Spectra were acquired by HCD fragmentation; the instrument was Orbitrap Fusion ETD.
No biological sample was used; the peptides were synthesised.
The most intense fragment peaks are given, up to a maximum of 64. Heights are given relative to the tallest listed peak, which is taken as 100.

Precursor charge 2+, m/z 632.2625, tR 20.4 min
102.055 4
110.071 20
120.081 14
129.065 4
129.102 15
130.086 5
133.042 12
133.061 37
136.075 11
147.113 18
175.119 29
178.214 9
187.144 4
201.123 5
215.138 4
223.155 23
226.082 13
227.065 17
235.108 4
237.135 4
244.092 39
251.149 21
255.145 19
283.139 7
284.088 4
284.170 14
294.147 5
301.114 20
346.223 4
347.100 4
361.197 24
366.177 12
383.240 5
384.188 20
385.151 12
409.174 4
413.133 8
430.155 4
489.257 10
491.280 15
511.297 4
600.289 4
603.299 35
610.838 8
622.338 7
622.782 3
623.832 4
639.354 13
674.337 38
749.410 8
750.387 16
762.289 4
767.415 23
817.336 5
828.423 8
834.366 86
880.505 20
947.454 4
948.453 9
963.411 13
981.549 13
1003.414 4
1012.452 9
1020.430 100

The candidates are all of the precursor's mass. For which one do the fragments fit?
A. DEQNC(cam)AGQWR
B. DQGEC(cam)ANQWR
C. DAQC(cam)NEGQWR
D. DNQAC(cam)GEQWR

B fits best.

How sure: 99%
Ions assigned: 102.06 is Imm-E | 133.04 is Imm-C(cam) | 175.12 is y(1) | 226.08 is b(2)-H2O | 227.07 is b(2)-NH3 | 244.09 is b(2) | 284.09 is b(3)-NH3 | 301.11 is b(3) | 347.10 is internal-GEC(cam) | 361.20 is y(2) | 409.17 is y(6)-NH3++ | 413.13 is b(4)-NH3 | 430.16 is b(4) | 489.26 is y(3) | 603.30 is y(4) | 674.34 is y(5) | 817.34 is y(6)-NH3 | 834.37 is y(6) | 963.41 is y(7) | 1003.41 is y(8)-NH3 | 1020.43 is y(8)